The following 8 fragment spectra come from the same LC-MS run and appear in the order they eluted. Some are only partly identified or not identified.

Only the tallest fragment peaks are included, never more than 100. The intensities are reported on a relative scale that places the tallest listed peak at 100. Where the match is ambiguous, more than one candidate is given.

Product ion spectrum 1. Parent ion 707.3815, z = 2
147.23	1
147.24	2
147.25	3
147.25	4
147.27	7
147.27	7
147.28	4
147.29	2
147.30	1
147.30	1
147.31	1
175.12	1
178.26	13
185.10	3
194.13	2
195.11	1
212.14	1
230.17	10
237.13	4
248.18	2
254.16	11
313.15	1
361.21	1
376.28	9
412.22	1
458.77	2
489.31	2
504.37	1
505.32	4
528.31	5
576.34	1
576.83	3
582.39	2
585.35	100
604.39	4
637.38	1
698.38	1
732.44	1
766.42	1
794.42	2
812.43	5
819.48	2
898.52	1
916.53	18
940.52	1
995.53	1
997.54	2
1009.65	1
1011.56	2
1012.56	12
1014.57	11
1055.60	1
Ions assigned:
376.28	y1
505.32	y2
604.39	y3
732.44	y4
819.48	y5
916.53	y6
458.77	y6^2
585.35	y8^2
898.52	y6-18
1055.60	y7-17
528.31	y7-17^2
576.34	y8-18^2
576.83	y8-17^2
698.38	precursor-18^2
254.16	internal PR
313.15	internal PSQ
412.22	internal PSQV
230.17	tag ion
Proposed sequence: [+42.0106]-SDPRPSQVEK[+229.1629] (prob. 95%)
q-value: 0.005
Protein: Signal-induced proliferation-associated 1-like protein 2 isoform X1 (Sipa1l2, A0A9J7JHX3)

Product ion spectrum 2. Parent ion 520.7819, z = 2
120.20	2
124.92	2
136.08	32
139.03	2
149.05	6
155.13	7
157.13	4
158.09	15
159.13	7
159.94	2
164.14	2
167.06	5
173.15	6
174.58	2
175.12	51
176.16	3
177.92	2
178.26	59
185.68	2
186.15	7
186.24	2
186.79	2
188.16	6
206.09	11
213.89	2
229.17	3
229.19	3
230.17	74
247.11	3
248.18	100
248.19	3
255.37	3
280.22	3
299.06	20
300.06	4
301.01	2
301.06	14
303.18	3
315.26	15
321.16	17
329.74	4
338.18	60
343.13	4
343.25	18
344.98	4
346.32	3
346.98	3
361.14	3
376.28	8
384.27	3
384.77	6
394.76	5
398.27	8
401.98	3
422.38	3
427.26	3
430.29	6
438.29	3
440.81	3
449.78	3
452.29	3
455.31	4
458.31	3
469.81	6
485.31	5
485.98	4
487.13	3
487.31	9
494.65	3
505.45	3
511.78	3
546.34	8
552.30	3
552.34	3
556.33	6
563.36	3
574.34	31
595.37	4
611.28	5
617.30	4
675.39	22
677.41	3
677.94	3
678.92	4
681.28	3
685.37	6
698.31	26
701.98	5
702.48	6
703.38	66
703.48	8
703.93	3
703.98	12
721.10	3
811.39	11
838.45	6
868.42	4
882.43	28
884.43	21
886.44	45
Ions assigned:
175.12	y1
338.18	y2
611.28	y5
698.31	y6
343.25	b1
430.29	b2
487.31	b3
574.34	b4
703.38	b5
158.09	y1-17
321.16	y2-17
681.28	y6-17
556.33	b4-18
685.37	b5-18
315.26	a1
546.34	a4
675.39	a5
511.78	precursor-18^2
361.14	internal SGSE
136.08	imm(Y)
230.17	tag ion
Proposed sequence: [+229.1629]-ISGSEYR (prob. 85%)
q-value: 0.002
Protein: Dual specificity protein kinase TTK (Ttk, A0A9J7FS53)

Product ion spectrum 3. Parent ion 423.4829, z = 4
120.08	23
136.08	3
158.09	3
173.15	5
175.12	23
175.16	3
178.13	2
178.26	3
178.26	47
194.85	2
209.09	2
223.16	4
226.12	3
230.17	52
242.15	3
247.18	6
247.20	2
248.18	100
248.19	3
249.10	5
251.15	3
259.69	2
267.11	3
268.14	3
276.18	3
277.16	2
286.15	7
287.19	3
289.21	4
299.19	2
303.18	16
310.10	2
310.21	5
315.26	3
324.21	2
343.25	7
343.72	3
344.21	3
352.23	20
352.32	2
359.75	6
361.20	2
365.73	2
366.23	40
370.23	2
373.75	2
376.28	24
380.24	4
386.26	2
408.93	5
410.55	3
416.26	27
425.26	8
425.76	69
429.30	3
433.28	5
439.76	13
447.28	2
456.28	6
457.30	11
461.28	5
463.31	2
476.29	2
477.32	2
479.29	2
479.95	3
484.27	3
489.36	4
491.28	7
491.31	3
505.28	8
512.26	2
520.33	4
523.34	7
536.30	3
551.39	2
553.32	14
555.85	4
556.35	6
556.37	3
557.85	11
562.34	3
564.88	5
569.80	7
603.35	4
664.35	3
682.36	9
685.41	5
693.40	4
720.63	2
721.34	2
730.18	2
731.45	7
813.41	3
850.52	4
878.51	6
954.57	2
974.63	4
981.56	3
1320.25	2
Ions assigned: nothing assigned
Proposed sequence: none found

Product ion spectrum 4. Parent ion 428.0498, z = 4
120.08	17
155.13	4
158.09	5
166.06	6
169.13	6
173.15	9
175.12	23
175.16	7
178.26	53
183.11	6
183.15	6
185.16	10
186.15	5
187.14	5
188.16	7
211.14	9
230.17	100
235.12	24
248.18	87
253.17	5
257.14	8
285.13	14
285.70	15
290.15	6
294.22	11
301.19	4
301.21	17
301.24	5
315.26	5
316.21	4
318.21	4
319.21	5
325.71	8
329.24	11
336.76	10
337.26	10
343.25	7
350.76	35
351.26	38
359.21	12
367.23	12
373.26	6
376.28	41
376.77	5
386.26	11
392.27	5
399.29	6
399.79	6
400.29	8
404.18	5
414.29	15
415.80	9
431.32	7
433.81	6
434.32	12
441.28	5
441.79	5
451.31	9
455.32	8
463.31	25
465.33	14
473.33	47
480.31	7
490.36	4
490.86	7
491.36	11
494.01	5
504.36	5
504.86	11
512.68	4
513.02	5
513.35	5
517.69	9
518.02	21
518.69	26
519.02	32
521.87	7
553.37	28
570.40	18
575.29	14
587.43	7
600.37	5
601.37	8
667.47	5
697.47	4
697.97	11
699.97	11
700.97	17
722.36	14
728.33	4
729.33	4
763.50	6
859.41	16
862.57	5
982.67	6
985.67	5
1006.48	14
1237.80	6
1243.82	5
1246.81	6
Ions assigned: nothing assigned
Proposed sequence: unidentified

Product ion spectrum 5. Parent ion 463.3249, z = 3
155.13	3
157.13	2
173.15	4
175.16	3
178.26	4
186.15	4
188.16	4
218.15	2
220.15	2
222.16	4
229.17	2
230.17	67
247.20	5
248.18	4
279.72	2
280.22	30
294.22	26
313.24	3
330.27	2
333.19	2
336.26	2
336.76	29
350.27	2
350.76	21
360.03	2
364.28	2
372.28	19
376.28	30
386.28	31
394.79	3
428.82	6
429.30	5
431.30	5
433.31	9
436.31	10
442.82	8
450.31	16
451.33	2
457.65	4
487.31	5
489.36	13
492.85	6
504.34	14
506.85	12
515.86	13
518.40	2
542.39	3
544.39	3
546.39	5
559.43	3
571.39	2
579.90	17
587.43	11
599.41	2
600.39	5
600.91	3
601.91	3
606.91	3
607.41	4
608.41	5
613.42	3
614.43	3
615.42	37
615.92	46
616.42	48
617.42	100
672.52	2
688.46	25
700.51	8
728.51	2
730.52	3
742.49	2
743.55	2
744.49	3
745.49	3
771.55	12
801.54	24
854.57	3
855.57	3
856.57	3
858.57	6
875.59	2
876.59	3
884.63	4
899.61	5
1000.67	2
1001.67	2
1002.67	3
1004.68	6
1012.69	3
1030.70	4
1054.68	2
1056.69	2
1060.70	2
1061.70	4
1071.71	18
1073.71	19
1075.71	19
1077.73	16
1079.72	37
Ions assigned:
376.28	y1
489.36	y2
617.42	y4
801.54	y6
587.43	b1
294.22	b1^2
771.55	b3
386.28	b3^2
899.61	b5
450.31	b5^2
1012.69	b6
506.85	b6^2
542.39	y3-18
599.41	y4-18
600.39	y4-17
559.43	a1
743.55	a3
457.65	precursor-17^3
230.17	tag ion
Proposed sequence: [+229.1629]-K[+229.1629]ALGALK[+229.1629] (prob. 40%) / [+229.1629]-K[+229.1629]LAGALK[+229.1629] (prob. 10%)

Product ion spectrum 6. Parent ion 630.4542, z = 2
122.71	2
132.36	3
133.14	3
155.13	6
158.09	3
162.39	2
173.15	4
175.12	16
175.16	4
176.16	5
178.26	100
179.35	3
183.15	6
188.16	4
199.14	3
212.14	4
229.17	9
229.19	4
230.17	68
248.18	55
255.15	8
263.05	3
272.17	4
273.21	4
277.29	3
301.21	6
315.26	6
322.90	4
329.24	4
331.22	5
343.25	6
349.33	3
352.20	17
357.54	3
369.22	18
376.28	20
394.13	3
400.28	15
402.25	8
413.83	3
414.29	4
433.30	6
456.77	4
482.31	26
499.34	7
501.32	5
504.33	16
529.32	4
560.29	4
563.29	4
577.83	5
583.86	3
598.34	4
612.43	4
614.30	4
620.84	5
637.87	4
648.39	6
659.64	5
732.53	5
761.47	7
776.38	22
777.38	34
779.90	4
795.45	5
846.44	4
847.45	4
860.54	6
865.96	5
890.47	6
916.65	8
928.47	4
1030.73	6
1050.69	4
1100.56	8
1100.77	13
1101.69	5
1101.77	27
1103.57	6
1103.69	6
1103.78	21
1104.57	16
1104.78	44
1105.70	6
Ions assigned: nothing assigned
Proposed sequence: no peptide assigned

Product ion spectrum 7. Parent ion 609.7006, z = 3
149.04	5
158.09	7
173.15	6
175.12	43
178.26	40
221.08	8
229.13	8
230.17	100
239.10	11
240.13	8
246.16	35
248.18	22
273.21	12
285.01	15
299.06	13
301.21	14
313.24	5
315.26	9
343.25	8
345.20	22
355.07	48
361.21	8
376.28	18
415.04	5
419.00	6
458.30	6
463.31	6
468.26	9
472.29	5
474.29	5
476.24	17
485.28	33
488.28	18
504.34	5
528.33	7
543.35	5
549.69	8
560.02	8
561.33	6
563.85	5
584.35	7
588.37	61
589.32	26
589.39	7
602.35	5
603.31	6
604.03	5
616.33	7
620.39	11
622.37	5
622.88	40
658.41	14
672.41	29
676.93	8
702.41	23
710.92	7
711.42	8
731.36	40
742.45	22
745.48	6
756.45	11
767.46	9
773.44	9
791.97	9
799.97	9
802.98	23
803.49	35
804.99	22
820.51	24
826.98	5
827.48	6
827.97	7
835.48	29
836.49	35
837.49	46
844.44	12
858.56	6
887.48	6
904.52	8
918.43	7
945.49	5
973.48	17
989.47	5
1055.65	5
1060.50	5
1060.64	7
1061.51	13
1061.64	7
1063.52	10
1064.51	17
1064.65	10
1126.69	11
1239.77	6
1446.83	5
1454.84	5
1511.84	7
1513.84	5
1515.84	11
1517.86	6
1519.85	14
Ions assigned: nothing assigned
Proposed sequence: no confident match
Several fragments fit a peptide of similar m/z: [+229.1629]-DMLLANK[+229.1629]VPAAAR, 3+, precursor 610.03. Ions: y1 175.12, y2 246.16, b2 476.24, y5 485.28, y6 584.35, b3 589.32, b4 702.41, b5 773.44, b6 887.48, y8 1055.65, y9 1126.69, y10 1239.77

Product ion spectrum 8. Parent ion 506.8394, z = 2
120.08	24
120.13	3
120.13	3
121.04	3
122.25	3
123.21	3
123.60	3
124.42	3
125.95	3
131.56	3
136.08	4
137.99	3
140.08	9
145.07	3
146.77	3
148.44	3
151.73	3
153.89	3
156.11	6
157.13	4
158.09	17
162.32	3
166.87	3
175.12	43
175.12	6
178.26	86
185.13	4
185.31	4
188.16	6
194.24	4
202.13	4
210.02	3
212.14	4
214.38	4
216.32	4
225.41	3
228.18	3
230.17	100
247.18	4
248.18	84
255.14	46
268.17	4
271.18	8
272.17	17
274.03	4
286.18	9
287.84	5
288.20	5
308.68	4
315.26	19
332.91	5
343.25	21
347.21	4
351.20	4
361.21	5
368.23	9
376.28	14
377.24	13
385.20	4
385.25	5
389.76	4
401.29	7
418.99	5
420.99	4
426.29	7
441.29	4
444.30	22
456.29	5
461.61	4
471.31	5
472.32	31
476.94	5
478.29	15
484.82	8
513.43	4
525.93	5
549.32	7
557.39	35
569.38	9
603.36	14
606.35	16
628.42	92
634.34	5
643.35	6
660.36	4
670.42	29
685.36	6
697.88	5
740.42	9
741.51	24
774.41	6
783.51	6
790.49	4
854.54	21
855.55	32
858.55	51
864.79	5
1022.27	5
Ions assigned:
175.12	y1
272.17	y2
385.25	y3
456.29	y4
569.38	y5
670.42	y6
343.25	b1
444.30	b2
557.39	b3
628.42	b4
741.51	b5
158.09	y1-17
255.14	y2-17
368.23	y3-17
426.29	b2-18
315.26	a1
268.17	internal TLA-18
286.18	internal TLA
230.17	tag ion
Proposed sequence: [+229.1629]-ITLALPR (prob. 85%)
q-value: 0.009

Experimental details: The origin of the sample is Cricetulus griseus. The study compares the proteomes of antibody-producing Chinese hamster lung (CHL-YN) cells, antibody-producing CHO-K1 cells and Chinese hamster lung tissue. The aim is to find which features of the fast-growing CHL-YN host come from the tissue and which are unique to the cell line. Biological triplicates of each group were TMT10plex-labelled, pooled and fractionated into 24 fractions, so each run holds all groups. The digestion used trypsin. For these measurements the instrument was Orbitrap Fusion Lumos and fragmentation was done by HCD.